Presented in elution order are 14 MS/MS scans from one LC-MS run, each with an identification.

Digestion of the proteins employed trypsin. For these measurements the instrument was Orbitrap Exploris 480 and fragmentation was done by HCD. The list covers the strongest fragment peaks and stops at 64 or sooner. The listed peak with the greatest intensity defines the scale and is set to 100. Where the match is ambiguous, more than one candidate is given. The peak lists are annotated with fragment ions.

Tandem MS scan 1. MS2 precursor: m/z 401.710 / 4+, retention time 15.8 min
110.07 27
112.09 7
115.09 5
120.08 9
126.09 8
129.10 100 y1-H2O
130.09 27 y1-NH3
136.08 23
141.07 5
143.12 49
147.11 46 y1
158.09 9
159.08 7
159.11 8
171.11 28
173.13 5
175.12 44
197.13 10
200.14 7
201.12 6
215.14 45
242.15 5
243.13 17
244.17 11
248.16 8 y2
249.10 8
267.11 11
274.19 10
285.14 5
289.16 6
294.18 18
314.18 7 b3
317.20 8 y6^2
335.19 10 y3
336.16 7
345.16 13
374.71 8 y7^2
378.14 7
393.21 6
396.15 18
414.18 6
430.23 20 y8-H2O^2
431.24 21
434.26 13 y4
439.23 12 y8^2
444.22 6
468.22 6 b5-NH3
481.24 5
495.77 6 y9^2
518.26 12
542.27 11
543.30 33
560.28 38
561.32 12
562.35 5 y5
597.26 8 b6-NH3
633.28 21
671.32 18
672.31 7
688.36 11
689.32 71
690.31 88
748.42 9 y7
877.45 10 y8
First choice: KNANGEIEDAKVSTK, firm, 99%
Intensity explained: 27%

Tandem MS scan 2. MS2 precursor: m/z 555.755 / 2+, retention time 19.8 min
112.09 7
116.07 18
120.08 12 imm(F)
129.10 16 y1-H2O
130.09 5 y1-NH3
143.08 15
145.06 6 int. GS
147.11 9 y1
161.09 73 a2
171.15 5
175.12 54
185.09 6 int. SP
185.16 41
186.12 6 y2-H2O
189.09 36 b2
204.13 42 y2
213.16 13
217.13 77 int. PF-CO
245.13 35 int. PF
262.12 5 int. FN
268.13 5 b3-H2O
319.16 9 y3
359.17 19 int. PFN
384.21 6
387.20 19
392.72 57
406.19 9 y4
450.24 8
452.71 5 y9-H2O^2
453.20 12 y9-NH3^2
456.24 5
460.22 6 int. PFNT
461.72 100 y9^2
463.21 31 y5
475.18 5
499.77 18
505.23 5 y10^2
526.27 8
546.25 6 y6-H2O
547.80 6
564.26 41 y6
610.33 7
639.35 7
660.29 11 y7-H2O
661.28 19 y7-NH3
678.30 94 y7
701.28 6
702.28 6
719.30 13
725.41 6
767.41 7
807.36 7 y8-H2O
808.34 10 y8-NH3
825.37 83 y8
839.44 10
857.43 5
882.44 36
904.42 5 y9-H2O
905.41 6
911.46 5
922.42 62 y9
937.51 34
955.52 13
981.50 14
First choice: TSPFNTGSDGK, firm, 99%
Intensity explained: 65%

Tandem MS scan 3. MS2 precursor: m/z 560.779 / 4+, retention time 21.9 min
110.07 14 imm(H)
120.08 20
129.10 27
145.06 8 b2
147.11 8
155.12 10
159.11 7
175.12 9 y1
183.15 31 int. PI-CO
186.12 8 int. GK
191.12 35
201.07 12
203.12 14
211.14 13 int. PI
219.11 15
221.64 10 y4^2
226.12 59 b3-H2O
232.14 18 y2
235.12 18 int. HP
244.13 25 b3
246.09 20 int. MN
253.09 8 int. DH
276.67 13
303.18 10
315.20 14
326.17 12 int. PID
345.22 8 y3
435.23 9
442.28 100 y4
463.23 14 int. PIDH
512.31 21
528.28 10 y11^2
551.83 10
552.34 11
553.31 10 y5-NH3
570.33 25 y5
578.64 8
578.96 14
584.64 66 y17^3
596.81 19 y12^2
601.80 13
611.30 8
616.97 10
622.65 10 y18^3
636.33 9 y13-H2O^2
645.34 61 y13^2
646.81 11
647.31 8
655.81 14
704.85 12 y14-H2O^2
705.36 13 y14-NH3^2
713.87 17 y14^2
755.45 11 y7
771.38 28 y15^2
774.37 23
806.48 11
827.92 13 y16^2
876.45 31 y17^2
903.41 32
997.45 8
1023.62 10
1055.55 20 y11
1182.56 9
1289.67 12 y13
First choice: GSVMNPIDHPHGGGEGKQPIGR, firm, 99%
Intensity explained: 64%

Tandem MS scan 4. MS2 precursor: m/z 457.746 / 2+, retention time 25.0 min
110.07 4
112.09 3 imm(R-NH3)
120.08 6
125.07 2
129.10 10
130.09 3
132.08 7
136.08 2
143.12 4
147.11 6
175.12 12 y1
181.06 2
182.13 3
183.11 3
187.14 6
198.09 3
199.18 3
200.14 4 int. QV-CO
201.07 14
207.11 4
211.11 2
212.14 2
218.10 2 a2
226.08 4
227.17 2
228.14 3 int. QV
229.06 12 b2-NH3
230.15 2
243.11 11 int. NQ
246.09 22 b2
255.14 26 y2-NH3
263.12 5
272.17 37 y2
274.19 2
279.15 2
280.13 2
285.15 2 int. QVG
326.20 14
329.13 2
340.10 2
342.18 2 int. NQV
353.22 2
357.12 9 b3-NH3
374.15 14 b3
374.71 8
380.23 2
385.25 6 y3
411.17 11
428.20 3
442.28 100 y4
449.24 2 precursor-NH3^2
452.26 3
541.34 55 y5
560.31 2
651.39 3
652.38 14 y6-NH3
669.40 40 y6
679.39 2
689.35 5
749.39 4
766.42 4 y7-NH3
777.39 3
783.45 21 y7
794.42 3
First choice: MNQVGIPR, firm, 99%
Intensity explained: 70%

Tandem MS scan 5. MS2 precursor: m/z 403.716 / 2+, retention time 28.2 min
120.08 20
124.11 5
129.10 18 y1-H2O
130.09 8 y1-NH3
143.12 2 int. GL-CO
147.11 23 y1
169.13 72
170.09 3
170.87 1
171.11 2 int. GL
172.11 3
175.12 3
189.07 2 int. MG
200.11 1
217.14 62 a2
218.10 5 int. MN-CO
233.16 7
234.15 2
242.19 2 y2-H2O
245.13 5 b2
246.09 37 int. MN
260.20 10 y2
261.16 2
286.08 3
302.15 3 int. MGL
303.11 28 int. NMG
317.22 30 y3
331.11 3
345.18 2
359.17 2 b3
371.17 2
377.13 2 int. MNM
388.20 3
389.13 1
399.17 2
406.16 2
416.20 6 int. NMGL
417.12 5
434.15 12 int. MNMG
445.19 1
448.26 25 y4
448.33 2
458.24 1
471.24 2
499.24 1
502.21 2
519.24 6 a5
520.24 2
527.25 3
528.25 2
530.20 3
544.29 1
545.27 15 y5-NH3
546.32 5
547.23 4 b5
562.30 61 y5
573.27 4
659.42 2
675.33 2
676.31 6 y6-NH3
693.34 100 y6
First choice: IMNMGLK, firm, 99%
Intensity explained: 73%

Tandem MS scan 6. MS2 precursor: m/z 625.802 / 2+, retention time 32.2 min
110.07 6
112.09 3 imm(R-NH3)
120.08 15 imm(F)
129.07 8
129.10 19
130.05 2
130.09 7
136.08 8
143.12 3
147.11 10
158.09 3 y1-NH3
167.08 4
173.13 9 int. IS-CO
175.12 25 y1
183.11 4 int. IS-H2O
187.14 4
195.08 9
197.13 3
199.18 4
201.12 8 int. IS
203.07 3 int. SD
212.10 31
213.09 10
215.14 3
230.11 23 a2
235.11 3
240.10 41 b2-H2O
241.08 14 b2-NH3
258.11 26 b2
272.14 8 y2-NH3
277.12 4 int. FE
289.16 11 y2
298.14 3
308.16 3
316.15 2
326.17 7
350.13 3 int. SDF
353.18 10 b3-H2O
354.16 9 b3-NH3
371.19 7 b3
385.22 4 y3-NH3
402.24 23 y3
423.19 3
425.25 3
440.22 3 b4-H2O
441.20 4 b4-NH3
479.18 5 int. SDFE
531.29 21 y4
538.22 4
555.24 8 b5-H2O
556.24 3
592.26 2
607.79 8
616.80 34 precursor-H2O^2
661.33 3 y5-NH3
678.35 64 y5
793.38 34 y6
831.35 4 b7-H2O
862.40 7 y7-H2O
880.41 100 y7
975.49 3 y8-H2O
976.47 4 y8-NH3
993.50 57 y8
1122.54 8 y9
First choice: QEISDFEINR, firm, 99%
Intensity explained: 78%

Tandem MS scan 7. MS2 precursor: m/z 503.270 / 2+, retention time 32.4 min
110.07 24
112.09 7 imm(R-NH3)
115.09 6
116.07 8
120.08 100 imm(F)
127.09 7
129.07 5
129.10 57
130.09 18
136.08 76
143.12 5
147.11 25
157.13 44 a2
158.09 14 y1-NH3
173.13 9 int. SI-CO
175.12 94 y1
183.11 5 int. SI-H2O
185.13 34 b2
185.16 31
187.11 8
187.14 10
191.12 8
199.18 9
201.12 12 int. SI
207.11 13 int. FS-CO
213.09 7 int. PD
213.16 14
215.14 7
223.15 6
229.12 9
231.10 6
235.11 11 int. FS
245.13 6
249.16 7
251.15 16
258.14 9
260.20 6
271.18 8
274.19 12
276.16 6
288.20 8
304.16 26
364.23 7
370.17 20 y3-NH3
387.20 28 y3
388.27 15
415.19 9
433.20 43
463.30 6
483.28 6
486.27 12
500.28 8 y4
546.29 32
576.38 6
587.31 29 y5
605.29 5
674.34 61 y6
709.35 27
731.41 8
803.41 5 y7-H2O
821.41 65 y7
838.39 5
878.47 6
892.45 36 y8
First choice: IAFSSIPDR, firm, 99%
Intensity explained: 49%

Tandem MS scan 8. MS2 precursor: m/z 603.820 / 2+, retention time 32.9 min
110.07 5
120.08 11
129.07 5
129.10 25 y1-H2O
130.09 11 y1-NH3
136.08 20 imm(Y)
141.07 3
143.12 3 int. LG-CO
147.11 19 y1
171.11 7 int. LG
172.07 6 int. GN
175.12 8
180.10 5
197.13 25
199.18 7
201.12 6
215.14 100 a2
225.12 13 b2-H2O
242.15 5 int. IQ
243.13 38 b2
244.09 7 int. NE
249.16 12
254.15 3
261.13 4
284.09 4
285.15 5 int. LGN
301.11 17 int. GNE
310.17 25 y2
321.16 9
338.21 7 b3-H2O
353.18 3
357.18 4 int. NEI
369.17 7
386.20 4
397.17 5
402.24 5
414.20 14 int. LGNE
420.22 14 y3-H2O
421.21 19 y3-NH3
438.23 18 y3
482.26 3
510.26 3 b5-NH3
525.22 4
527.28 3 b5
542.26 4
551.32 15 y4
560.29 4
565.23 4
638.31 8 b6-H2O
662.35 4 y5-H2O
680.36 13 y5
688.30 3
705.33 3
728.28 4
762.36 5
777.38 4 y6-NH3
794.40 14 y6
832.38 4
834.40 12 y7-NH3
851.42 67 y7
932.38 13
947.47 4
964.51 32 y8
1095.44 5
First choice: ELLGNEIQYK, firm, 99%
Intensity explained: 74%

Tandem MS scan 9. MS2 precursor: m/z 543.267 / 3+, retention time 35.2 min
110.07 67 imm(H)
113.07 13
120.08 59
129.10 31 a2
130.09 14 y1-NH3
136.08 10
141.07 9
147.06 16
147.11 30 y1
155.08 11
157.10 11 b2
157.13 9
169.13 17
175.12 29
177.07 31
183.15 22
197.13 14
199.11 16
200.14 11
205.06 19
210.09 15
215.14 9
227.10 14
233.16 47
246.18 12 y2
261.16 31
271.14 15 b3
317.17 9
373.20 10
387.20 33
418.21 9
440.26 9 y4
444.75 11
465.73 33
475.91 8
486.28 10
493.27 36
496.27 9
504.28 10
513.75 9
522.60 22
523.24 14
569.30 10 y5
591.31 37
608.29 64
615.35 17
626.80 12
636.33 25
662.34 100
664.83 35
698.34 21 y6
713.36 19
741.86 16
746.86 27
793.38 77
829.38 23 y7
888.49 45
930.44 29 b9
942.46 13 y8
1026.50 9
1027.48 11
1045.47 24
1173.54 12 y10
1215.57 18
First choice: VGNIAGC[+71.0371]LMEEGHVK, good, 90%
Likely also present: M(ox)GPLGLDHMASSIER (3+), giving 175.12 -> y1 | 205.06 -> b2 | 504.28 -> y4 | 591.31 -> y5 | 662.34 -> y6 | 793.38 -> y7 | 1045.47 -> y9 | 1215.57 -> y11

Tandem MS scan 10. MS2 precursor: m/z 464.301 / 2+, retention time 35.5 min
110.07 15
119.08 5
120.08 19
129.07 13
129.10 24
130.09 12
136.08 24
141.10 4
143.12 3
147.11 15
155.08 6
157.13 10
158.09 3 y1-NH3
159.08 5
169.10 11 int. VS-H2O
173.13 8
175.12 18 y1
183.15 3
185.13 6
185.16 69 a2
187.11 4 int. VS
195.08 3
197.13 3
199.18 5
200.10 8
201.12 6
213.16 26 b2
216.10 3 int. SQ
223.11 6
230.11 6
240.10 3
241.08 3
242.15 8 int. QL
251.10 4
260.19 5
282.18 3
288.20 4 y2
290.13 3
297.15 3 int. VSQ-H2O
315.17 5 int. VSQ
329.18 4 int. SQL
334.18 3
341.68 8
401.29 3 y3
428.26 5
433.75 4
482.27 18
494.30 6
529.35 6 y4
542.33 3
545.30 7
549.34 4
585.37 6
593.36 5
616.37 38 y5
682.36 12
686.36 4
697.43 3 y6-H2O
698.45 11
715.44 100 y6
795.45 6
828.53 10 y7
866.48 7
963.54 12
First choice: VIVSQLIR, firm, 99%
Intensity explained: 48%
Likely also present: AGALLPAIHEQLR (3+), giving 129.07 -> b2 | 200.10 -> b3 | 545.30 -> y4 | 682.36 -> y5 | 795.45 -> y6 | 866.48 -> y7 | 963.54 -> y8

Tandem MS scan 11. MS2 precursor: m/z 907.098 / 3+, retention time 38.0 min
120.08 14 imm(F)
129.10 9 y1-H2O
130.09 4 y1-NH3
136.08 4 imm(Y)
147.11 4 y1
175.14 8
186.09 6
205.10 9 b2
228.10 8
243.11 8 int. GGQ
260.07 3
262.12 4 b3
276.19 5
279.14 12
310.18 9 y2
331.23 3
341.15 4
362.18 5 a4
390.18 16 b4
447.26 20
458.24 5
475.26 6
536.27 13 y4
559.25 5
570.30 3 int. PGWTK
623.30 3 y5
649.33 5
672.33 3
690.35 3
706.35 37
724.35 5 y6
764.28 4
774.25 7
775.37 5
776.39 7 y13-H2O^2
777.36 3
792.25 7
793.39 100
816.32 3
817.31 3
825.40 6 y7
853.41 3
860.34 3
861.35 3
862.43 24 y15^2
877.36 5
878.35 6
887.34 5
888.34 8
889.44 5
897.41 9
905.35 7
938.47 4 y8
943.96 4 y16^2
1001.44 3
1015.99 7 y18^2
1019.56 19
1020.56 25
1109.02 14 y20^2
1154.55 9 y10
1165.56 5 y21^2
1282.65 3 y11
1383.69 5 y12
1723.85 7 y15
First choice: FGGQIGEGSYPGWTKTDITTSPEYK, firm, 99%
Intensity explained: 36%

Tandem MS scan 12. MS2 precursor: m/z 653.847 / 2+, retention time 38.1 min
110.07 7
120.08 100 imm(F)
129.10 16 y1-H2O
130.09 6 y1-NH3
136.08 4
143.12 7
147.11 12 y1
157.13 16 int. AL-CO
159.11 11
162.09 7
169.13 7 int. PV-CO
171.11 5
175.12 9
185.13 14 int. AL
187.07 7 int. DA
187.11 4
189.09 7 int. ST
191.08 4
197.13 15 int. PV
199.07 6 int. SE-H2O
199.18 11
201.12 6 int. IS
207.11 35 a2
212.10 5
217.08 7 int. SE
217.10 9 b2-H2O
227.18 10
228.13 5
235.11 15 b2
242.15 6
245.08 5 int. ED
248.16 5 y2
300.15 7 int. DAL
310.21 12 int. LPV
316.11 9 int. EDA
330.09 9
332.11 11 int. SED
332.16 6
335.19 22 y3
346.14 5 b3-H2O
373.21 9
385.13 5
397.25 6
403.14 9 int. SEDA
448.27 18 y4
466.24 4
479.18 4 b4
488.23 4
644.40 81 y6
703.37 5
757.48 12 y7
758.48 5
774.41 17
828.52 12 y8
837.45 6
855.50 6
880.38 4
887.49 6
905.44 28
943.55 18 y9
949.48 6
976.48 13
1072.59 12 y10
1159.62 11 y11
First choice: FSEDALPVISTK, firm, 99%
Intensity explained: 70%

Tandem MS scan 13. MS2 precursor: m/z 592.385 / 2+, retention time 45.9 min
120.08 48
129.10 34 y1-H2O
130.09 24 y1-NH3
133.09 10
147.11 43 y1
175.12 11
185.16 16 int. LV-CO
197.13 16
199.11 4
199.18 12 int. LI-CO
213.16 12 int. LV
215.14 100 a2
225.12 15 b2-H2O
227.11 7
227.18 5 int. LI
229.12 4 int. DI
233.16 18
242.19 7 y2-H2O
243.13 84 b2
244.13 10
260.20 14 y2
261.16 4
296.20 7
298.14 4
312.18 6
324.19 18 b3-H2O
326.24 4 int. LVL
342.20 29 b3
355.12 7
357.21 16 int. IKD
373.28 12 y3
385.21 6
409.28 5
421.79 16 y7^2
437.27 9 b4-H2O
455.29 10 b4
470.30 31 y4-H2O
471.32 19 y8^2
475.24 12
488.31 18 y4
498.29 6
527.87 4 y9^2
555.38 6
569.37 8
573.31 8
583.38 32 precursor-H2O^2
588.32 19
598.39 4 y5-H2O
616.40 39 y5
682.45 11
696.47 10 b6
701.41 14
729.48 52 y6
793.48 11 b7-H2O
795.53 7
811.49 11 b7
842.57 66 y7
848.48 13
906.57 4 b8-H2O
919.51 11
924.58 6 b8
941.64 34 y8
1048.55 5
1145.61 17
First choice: ELVLIKDILK, firm, 99%
Intensity explained: 74%
Likely also present: LFQEDPEAFLLYHR (3+), giving 175.12 -> y1 | 261.16 -> b2 | 312.18 -> y2 | 475.24 -> y3 | 588.32 -> y4 | 701.41 -> y5 | 848.48 -> y6 | 919.51 -> y7 | 1048.55 -> y8 | 1145.61 -> y9

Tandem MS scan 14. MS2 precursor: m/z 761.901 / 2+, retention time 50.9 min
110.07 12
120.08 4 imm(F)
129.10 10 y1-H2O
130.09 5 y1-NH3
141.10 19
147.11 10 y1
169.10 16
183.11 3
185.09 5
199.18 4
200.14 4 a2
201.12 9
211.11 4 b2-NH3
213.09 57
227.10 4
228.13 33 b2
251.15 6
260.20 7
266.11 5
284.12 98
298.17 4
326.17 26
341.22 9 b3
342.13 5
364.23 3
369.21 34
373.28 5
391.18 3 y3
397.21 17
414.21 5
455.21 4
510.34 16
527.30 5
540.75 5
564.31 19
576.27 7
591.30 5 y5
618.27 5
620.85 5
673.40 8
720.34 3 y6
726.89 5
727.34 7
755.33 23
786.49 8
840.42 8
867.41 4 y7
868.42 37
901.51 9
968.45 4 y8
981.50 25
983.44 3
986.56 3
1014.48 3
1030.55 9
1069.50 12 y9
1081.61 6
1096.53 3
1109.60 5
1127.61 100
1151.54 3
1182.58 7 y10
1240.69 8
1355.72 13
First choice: LNILTTFESIDEK, good, 90%
Intensity explained: 14%